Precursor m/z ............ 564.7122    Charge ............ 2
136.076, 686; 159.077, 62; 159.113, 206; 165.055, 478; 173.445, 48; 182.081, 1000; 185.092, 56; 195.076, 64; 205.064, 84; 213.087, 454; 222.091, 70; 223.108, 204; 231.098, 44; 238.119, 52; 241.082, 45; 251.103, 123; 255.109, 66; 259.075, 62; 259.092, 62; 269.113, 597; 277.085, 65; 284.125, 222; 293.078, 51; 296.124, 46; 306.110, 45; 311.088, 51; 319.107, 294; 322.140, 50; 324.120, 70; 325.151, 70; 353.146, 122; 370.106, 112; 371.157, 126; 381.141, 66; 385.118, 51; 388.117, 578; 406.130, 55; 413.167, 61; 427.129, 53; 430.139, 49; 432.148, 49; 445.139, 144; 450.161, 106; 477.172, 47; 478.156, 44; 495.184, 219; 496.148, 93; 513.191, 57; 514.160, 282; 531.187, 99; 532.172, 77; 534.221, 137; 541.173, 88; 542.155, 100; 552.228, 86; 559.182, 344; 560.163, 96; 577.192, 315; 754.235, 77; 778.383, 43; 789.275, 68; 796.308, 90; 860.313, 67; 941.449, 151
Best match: EEM(ox)GNPDASY
Chance of being right: 99%
Chemical formula: C45H65N11O21S
Calculated monoisotopic mass: 1127.4077 Da
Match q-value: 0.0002
Source protein: Protein sel-1 homolog 3 (SEL1L3, Q68CR1)
Position in protein: 791-800
Protein's organism: Homo sapiens
Precursor neutral mass: 1127.410 Da
Stretches of unproven order: G4-N5, P6-D7
Peak identities:
y1	182.08
y2	269.11
y5	552.23
b2	259.09
b3	406.13
b5	577.19
b7	789.28
b8	860.31
y2-H2O	251.10
y3-H2O	322.14
y5-H2O	534.22
b2-H2O	241.08
b3-H2O	388.12
b4-H2O	445.14
b5-CH4SO	513.19
b5-H2O	559.18
b5-NH3	560.16
b8-CH4SO	796.31
a2	231.10
int. AS	159.08
int. PD-CO	185.09
int. M(ox)G	205.06
int. PD	213.09
int. EM(ox)-H2O	259.08
int. EM(ox)	277.09
int. PDA	284.13
int. M(ox)GN	319.11
int. PDAS	371.16
imm Y	136.08

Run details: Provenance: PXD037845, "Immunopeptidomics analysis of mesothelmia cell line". Sampled organism(s): Homo sapiens. The peptides were measured without protease digestion. Analysis was carried out on Orbitrap Fusion.